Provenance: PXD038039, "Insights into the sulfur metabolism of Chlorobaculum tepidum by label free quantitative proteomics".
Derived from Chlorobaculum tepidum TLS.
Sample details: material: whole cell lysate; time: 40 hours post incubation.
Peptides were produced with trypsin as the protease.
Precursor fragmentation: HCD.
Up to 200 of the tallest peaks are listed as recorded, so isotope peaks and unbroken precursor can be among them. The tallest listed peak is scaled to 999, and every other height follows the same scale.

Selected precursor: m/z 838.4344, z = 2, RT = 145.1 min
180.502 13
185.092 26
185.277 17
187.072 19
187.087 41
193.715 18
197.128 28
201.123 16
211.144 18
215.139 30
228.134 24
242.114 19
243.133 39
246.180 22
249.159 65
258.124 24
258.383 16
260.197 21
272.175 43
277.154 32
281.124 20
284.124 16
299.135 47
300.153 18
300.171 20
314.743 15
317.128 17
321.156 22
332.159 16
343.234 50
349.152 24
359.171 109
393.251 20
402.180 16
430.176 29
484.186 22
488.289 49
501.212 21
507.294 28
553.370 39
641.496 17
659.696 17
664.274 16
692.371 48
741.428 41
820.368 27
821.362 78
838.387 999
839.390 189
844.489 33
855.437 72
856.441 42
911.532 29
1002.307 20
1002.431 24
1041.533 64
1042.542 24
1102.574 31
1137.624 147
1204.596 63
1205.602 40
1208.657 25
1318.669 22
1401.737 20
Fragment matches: y2 (246.180), y3 (393.251), y4 (507.294), y6 (692.371), y7 (855.437), y9 (1041.533), y10 (1204.596), b3 (359.171), int(YGQ) (349.152), y7 13C (856.441), y9 13C (1042.542), y10 13C (1205.602)
Peptide call: TAWLYSVYGQNFVK
Posterior probability: 0.90
Calculated mass: 1674.8406 Da
Error: +8.1 ppm
Explained intensity: 17%
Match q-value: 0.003
Protein match: dTDP-4-dehydrorhamnose reductase (rfbD, Q8KFL9)
Protein's organism: Chlorobaculum tepidum